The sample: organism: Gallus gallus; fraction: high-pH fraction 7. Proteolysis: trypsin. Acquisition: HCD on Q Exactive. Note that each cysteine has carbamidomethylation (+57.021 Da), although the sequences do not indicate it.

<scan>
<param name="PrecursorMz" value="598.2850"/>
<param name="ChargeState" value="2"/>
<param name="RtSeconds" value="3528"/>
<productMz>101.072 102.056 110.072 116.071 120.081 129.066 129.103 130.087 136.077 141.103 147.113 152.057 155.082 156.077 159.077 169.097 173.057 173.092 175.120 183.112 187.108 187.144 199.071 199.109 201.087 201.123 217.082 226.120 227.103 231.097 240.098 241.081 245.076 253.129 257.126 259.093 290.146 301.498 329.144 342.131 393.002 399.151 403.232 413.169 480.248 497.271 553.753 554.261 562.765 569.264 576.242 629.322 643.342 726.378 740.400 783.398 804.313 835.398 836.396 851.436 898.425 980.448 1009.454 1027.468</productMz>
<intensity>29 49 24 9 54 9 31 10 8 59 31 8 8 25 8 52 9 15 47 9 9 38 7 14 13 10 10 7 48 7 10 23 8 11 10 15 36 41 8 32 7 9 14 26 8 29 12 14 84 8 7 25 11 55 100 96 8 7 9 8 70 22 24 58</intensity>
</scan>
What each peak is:
ion	m/z
Imm-E	102.06
a2	141.10
internal GP	155.08
b2	169.10
internal DG	173.06
y1	175.12
internal PE-CO	199.11
internal ED-CO	217.08
internal PE	227.10
internal ED	245.08
y2	290.15
internal PED	342.13
internal PEDG	399.15
y3	403.23
b4	413.17
y10-H2O++	553.75
y10++	562.77
y5	629.32
y6	726.38
y7	783.40
y8	898.43
y9-H2O	1009.45
y9	1027.47
Sequences that fit:
1. APEDGPPELN(deam)R	99%
Intensity explained: 54%
Bonds covered: 9 of 10
Protein's organism: Gallus gallus
Measured neutral mass: 1194.555 Da